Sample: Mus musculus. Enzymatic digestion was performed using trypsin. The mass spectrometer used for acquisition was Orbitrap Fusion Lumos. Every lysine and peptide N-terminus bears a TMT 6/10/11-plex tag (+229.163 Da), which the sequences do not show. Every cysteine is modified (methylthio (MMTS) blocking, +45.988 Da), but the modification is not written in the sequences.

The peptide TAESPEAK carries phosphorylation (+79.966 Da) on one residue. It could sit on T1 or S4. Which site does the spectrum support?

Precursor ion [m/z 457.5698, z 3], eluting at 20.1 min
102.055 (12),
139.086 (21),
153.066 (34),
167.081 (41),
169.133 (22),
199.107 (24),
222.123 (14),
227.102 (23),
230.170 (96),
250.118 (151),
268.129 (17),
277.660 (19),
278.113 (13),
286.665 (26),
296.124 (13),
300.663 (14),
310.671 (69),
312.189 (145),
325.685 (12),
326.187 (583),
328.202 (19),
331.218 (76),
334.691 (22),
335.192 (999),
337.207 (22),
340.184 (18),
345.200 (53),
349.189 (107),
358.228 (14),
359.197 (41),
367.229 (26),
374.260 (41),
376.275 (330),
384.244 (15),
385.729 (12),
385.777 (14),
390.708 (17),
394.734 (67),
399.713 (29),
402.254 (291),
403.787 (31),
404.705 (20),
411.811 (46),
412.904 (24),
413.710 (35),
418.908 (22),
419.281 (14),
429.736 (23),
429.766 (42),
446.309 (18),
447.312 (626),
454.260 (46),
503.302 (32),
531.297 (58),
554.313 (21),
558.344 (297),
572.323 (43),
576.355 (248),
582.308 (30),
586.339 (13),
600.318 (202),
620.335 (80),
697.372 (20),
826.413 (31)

ion(s): b_1 at 331.218, b_2 at 402.254 and b_3 at 531.297 | fits: S4 | does not fit: T1. TAES(+79.97)PEAK, with S4 as the site.

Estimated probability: 99%
Ions assigned: 102.055: immonium E, 199.107: int PE-CO, 227.102: int PE, 230.170: tag ion, 328.202: y_4-H2O^2+, 331.218: b_1, 337.207: y_4^2+, 374.260: a_2, 376.275: y_1, 384.244: b_2-H2O, 402.254: b_2, 447.312: y_2, 503.302: a_3, 531.297: b_3, 558.344: y_3-H2O, 576.355: y_3, 600.318: b_4-H3PO4, 697.372: b_5-H3PO4, 826.413: b_6-H3PO4